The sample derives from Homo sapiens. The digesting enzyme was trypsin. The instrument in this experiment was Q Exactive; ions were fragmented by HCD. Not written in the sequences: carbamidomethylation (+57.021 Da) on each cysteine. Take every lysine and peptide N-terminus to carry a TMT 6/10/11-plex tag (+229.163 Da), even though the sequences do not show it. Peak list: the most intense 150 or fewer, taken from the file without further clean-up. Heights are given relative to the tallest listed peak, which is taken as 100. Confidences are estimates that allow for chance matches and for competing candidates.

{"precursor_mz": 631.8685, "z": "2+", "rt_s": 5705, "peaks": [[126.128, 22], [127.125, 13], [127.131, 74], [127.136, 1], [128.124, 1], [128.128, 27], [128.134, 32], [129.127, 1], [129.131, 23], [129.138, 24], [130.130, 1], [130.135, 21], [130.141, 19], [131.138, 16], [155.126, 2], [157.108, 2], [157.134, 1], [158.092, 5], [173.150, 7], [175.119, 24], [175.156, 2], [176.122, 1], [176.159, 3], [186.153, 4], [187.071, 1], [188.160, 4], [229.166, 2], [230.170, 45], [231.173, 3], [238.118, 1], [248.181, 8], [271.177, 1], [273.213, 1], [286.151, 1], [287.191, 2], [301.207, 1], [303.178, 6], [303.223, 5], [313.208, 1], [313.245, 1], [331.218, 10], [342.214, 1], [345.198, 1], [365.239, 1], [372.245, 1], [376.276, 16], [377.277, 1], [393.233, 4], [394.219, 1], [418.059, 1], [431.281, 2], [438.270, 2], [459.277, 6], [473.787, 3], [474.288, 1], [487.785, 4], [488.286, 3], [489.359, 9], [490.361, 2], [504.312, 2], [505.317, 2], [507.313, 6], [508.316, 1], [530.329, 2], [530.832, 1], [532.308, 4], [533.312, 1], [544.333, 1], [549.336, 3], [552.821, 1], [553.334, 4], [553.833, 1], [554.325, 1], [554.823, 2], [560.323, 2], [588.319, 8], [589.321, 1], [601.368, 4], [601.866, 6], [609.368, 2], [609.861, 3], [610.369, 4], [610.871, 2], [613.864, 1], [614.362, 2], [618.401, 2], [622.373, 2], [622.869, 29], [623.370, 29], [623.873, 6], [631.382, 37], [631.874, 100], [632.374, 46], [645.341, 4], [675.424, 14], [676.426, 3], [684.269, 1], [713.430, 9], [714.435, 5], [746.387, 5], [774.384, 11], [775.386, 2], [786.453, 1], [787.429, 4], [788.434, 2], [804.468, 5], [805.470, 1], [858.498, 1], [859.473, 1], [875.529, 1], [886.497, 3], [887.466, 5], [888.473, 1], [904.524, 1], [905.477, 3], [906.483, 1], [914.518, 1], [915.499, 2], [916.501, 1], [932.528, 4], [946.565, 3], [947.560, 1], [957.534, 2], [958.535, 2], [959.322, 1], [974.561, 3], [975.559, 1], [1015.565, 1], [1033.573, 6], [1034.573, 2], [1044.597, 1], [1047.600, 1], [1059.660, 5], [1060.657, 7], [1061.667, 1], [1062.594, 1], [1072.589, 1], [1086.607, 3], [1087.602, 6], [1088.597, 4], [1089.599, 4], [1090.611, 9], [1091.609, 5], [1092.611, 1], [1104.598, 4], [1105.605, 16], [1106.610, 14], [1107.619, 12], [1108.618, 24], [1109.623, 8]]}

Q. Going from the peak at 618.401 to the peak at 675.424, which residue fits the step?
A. The match is glycine (G): gap 57.023, residue mass 57.021.

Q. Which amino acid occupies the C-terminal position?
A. K (lysine).

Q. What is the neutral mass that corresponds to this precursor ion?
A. Take the m/z, subtract 1.00728, multiply what remains by 2, and you get 1261.722 Da.

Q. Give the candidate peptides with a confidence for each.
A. TQEGELK, probability 99%

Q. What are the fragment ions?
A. 376.276 (y1), 489.359 (y2), 618.401 (y3), 675.424 (y4), 804.468 (y5), 932.528 (y6), 331.218 (b1), 459.277 (b2), 588.319 (b3), 645.341 (b4), 774.384 (b5), 887.466 (b6), 786.453 (y5-H2O), 914.518 (y6-H2O), 915.499 (y6-NH3), 303.223 (a1), 431.281 (a2), 560.323 (a3), 746.387 (a5), 859.473 (a6), 622.869 (p-H2O^2), 631.874 (p^2), 230.170 (cleaved tag), 126.128 (tag reporter), 127.125 (tag reporter), 127.131 (tag reporter), 127.136 (tag reporter), 128.124 (tag reporter), 128.128 (tag reporter), 128.134 (tag reporter), 129.127 (tag reporter), 129.131 (tag reporter), 129.138 (tag reporter), 130.130 (tag reporter), 130.135 (tag reporter), 130.141 (tag reporter), 131.138 (tag reporter), 231.173 (cleaved tag iso1), 377.277 (y1 iso1), 490.361 (y2 iso1), 589.321 (b3 iso1), 623.370 (p-H2O^2 iso1), 623.873 (p-H2O^2 iso2), 632.374 (p^2 iso1), 676.426 (y4 iso1), 775.386 (b5 iso1), 805.470 (y5 iso1), 888.473 (b6 iso1), 916.501 (y6-NH3 iso1)

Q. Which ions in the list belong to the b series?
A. b1, b2, b3, b4, b5 and b6.

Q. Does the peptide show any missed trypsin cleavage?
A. Count: 0.

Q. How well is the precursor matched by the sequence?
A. Calculated m/z: 631.8715; error: -4.7 ppm.